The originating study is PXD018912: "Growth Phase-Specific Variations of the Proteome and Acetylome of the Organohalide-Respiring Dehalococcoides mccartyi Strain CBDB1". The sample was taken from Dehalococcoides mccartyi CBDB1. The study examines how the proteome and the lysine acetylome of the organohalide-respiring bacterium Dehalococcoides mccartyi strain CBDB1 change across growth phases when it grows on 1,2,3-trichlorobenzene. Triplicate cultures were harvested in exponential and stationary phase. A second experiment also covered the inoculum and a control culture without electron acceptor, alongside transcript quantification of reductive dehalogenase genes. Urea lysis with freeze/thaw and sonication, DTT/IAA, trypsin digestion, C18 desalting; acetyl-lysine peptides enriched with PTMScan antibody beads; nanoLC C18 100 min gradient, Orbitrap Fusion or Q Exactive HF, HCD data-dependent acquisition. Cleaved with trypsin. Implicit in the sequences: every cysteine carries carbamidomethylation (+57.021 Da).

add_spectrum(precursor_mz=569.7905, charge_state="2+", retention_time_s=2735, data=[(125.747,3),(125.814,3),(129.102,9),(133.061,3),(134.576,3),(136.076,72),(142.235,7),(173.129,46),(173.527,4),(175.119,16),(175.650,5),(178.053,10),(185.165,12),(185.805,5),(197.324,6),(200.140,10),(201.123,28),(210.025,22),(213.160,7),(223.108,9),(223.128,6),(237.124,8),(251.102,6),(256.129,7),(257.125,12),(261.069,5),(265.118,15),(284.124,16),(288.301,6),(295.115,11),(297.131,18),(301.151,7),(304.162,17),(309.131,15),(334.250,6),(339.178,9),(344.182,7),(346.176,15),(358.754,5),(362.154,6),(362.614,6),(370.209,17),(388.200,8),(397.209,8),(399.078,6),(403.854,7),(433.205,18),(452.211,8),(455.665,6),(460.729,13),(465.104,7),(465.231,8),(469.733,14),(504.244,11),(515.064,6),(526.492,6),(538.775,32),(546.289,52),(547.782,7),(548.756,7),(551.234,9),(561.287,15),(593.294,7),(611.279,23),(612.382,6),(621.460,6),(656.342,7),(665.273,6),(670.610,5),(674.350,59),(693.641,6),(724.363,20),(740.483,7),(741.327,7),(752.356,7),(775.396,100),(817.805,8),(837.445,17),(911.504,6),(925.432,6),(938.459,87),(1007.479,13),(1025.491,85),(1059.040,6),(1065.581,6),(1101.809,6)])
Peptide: LSYTQLEER 99%
Modified residues: none; Calculated monoisotopic mass: 1137.5666 Da; Precursor mass error: -0.1 ppm; Intensity explained: 57%; Cleavages seen: 8 of 8; Protein: histidine kinase (CVH13_00142, A0A2J1E0D7); Position in protein: 301-309; Organism: Dehalococcoides mccartyi; Observed mass: 1137.566 Da; Residues the ladder does not order: none
Ions assigned: 136.08 imm. Y; 173.13 a2; 175.12 y1; 201.12 b2; 223.11 internal SY-CO; 237.12 internal YT-CO; 251.10 internal SY; 265.12 internal YT; 304.16 y2; 346.18 b3-H2O; 388.20 y6^2; 433.21 y3; 460.73 y7-H2O^2; 465.23 b4; 469.73 y7^2; 504.24 y8-H2O^2; 546.29 y4; 593.29 b5; 656.34 y5-H2O; 674.35 y5; 775.40 y6; 938.46 y7; 1007.48 y8-H2O; 1025.49 y8